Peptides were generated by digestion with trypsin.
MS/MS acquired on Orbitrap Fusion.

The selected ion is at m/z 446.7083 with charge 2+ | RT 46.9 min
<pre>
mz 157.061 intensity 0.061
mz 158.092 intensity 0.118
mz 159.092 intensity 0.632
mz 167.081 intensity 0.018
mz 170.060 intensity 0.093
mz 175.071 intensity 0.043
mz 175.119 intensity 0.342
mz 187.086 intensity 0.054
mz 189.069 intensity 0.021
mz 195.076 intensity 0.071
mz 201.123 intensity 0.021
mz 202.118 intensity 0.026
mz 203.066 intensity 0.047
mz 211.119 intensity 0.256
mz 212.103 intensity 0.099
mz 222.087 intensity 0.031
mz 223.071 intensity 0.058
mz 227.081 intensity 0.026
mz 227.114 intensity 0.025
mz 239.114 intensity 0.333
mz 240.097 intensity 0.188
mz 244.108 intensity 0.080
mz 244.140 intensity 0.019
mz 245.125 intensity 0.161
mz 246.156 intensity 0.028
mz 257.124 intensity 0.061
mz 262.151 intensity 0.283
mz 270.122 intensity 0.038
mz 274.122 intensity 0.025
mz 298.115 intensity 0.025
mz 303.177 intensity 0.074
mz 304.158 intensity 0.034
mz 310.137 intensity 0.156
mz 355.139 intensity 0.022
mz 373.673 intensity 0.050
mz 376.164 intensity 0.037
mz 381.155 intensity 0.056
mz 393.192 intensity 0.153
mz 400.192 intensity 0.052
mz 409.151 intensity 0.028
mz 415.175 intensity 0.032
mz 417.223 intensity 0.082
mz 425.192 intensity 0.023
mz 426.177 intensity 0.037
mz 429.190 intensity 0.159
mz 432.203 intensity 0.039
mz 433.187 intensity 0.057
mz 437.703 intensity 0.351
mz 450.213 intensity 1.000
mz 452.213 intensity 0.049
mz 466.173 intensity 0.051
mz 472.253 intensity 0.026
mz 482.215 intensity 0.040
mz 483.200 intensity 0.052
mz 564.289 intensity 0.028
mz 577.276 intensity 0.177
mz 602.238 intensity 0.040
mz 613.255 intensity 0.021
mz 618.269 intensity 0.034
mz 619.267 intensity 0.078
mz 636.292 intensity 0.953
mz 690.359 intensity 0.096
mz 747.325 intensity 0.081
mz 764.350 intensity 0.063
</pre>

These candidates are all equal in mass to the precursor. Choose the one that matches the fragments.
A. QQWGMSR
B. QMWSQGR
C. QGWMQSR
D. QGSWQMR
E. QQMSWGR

Select A (QQWGMSR). Matching b and y ions: 7 for A, 2 for B, 3 for C, 2 for D and 4 for E.

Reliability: 99%
Annotated peaks: y(1)-NH3 = 158.09 | W immonium = 159.09 | y(1) = 175.12 | internal GM = 189.07 | b(2)-H2O = 239.11 | b(2)-NH3 = 240.10 | internal WG = 244.11 | y(2)-H2O = 244.14 | y(2)-NH3 = 245.13 | b(2) = 257.12 | y(2) = 262.15 | y(5)-NH3 2+ = 310.14 | y(6)-H2O 2+ = 373.67 | y(3)-NH3 = 376.16 | y(3) = 393.19 | b(3)-H2O = 425.19 | b(3)-NH3 = 426.18 | y(4)-H2O = 432.20 | y(4)-NH3 = 433.19 | precursor-H2O 2+ = 437.70 | y(4) = 450.21 | b(4)-H2O = 482.22 | b(4)-NH3 = 483.20 | b(5)-H2O = 613.26 | y(5)-NH3 = 619.27 | y(5) = 636.29 | y(6)-NH3 = 747.33 | y(6) = 764.35